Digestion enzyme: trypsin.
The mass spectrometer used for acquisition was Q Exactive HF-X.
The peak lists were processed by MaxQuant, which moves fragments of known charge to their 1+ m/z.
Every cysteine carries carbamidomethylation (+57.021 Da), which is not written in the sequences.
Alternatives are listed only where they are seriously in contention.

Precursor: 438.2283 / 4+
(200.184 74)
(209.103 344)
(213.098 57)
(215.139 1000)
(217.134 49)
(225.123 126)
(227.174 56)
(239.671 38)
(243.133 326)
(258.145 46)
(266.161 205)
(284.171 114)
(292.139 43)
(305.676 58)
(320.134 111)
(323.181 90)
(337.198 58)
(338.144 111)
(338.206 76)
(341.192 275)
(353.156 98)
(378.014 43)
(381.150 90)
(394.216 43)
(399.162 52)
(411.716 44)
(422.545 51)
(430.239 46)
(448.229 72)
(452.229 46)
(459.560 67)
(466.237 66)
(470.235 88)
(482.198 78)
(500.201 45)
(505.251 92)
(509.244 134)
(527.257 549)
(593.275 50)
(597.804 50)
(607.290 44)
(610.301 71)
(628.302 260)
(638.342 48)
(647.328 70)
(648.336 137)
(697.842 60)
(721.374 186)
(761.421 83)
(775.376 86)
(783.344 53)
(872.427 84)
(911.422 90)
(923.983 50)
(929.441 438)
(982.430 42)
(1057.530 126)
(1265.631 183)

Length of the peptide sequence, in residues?
It has 16 residues.

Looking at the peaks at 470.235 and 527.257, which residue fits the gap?
The two peaks differ by 57.022; this matches glycine (G), residue mass 57.021.

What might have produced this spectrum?
1. EILEAHKGPFTGEGHK (0.99)

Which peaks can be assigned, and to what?
284.17 y2, 341.19 y3, 470.24 y4, 527.26 y5, 628.30 y6, 775.38 y7, 872.43 y8, 929.44 y9, 1057.53 y10, 597.80 y11²⁺, 1265.63 y12, 422.55 y12³⁺, 697.84 y13²⁺, 243.13 b2, 266.16 y2-H2O, 323.18 y3-H2O, 452.23 y4-H2O, 509.24 y5-H2O, 610.30 y6-H2O, 911.42 y9-H2O, 225.12 b2-H2O, 338.21 b3-H2O, 215.14 a2, 209.10 AH internal, 227.17 IL internal, 320.13 EAH-H2O internal, 337.20 AHK internal, 338.14 EAH internal, 381.15 GEGH internal, 394.22 AHKG internal, 466.24 EAHK internal

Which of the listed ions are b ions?
b2.

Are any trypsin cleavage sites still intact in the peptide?
Missed cleavages: 1; C-terminal to K7.

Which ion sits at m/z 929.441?
The m/z 929.441 peak is y9, meaning the last 9 residues (GPFTGEGHK), charge 1+.